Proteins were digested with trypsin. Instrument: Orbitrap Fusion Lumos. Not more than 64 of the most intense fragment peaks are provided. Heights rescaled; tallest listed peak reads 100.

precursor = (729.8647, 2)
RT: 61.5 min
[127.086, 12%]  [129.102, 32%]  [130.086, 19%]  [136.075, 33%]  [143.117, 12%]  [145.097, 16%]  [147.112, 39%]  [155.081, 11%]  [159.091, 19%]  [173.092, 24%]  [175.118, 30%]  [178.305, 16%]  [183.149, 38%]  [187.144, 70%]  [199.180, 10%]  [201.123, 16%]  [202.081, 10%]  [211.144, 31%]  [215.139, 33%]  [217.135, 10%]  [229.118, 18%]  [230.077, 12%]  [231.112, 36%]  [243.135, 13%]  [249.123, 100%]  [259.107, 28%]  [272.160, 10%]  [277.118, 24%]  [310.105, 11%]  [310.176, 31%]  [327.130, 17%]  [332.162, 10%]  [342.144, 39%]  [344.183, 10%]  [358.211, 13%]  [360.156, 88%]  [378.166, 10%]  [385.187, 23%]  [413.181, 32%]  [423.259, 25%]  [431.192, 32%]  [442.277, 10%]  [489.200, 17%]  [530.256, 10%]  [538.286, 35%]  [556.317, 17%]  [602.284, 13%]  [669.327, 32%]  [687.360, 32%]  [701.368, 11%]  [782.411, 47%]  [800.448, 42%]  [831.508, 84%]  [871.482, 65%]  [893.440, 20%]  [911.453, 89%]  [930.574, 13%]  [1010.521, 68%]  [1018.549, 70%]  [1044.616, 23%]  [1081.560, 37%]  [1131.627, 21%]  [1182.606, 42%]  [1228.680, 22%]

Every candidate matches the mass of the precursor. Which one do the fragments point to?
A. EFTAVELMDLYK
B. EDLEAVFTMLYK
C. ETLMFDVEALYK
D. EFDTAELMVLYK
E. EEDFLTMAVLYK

Option: A; peptide: EFTAVELMDLYK. A count of matched b and y ions gives 12 for A, 3 for B, 4 for C, 5 for D and 3 for E.

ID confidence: 99%
Matched peaks:
129.102	y1-H2O
130.086	y1-NH3
136.075	immonium Y
145.097	int(TA-CO)
147.112	y1
155.081	int(TA-H2O)
173.092	int(TA)
201.123	int(VE-CO)
215.139	int(EL-CO)
229.118	int(VE)
243.135	int(EL)
249.123	a2
259.107	b2-H2O
272.160	int(TAV)
277.118	b2
310.176	y2
360.156	b3-H2O
378.166	b3
423.259	y3
431.192	b4-H2O
489.200	int(ELMD)
530.256	b5-H2O
538.286	y4
669.327	y5
782.411	y6
893.440	y7-H2O
911.453	y7
1010.521	y8
1081.560	y9
1182.606	y10